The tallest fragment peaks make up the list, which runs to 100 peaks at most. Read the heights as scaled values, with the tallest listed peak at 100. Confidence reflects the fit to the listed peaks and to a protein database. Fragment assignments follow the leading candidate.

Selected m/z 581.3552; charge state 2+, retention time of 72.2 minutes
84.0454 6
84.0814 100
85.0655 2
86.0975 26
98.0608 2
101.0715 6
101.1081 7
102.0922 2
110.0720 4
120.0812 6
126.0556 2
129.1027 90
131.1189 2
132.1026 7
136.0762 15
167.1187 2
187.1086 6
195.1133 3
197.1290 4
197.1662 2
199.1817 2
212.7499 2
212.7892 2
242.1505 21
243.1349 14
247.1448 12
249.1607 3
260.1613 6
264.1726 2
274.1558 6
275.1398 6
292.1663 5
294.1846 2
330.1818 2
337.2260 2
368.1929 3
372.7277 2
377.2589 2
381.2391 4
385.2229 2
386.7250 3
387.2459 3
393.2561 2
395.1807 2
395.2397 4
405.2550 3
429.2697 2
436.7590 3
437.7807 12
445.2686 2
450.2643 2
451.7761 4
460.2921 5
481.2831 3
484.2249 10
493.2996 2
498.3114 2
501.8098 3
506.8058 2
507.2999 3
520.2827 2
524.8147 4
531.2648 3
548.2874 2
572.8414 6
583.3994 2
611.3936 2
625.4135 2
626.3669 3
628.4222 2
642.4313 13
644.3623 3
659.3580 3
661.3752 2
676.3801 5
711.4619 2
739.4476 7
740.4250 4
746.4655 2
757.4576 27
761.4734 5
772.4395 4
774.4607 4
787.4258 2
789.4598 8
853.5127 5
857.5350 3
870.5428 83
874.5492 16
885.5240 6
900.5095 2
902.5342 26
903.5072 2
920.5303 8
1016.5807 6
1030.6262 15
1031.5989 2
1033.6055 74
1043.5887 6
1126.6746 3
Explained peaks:
- 132.1026: y1+ +L
- 260.1613: y2+ +Q
- 642.4313: y5+ +RLI
- 757.4576: y6+ +D
- 870.5428: y7+ +I
- 1033.6055: y8+ +Y
- 292.1663: b2+ +KY
- 405.2550: b3+ +I
- 520.2827: b4+ +D
- 676.3801: b5+ +R
- 789.4598: b6+ +L
- 395.2397: b6++
- 451.7761: b7++ +I
- 242.1505: y2-H2O+
- 243.1349: y2-NH3+
- 739.4476: y6-H2O+
- 740.4250: y6-NH3+
- 853.5127: y7-NH3+
- 1016.5807: y8-NH3+
- 274.1558: b2-H2O+
- 275.1398: b2-NH3+
- 387.2459: b3-H2O+
- 659.3580: b5-NH3+
- 330.1818: b5-NH3++
- 772.4395: b6-NH3+
- 386.7250: b6-NH3++
- 885.5240: b7-NH3+
- 506.8058: b8-H2O++
- 507.2999: b8-NH3++
- 101.1081: a1+
- 264.1726: a2+
- 377.2589: a3+
- 761.4734: a6+
- 572.8414: parent-NH3++
- 385.2229: IDR internal
- 548.2874: YIDR internal
- 84.0454: imm(Q-NH3)
- 84.0814: imm(K-NH3)
- 86.0975: imm(L/I)
- 101.0715: imm(Q)
- 136.0762: imm(Y)
Suggested sequence: KYIDRLIQL
ID confidence: 0.99
Precursor mass error: +3.5 ppm; From protein: Protein FAM217B (FAM217B, Q9NTX9); Protein positions: 180-188; Organism: Homo sapiens; Neutral mass: 1160.696 Da

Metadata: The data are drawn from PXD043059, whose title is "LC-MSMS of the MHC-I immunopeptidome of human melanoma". The sample comes from Homo sapiens. The sample: extract: MHC class I immunoprecipitated peptides. There was no protease digestion in this experiment. Spectra were acquired on orbitrap.